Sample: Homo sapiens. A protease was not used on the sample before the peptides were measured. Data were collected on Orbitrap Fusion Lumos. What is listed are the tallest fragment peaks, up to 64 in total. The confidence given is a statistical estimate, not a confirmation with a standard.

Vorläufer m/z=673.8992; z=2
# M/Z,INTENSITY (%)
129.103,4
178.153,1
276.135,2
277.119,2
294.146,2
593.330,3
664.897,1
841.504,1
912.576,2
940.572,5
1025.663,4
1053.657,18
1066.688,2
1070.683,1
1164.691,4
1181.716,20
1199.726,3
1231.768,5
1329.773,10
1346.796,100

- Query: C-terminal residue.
  Phenylalanine, symbol F.

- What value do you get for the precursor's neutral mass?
  The calculation (m/z − 1.00728) × 2 returns 1345.784 Da.

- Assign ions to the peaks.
  294.146: y2
1231.768: y10
841.504: b7
940.572: b8
1053.657: b9
1181.716: b10
276.135: y2-H2O
277.119: y2-NH3
1164.691: b10-NH3
912.576: a8
1025.663: a9
664.897: p-H2O 2+
1346.796: p

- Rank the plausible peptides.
  1. DKKRKGQVIQF (prob. 0.99)